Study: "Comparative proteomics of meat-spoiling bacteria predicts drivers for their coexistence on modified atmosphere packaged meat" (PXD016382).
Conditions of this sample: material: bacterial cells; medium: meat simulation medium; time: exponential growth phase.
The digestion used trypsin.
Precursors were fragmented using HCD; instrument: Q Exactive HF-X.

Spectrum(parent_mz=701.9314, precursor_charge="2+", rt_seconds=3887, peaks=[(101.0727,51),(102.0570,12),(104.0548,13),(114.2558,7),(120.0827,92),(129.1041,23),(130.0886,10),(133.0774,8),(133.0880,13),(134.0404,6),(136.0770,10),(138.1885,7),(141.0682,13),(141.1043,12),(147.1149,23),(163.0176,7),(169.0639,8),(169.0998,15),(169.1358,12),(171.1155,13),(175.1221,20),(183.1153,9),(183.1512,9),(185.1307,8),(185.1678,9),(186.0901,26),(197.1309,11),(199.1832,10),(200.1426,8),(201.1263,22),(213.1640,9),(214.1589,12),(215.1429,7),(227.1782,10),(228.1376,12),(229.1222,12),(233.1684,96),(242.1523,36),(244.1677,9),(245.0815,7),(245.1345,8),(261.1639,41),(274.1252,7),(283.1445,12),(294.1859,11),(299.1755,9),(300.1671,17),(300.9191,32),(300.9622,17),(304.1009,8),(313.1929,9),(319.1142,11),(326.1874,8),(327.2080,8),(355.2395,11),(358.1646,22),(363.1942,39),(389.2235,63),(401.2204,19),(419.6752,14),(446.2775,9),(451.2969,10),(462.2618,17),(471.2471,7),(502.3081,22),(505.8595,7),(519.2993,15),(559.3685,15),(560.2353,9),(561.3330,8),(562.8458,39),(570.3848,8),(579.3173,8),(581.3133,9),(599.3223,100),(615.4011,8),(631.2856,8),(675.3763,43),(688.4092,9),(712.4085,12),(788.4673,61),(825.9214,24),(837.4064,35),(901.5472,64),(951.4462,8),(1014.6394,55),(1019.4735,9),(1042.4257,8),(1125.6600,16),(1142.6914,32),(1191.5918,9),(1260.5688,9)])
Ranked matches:
- FLQLLLNVVSEK (99%)
Molecular formula: C66H111N15O18
Error: +17.9 ppm
Bond coverage: 9 of 11
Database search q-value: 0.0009
Measured neutral mass: 1401.848 Da
Order not fixed by the main ion series: F1-L2, S10-E11
Ions assigned: {"immonium Q": 101.0727, "immonium E": 102.0570, "immonium F": 120.0827, "y_1-18": 129.1041, "y_1-17": 130.0886, "y_1": 147.1149, "a_2": 233.1684, "b_2": 261.1639, "int. NVV": 313.1929, "int. LNV": 327.2080, "int. LQL": 355.2395, "y_3": 363.1942, "b_3": 389.2235, "y_4": 462.2618, "b_4": 502.3081, "y_5": 561.3330, "y_10-18^2": 562.8458, "b_5": 615.4011, "y_6": 675.3763, "y_7": 788.4673, "y_8": 901.5472, "y_9": 1014.6394, "y_10-17": 1125.6600, "y_10": 1142.6914}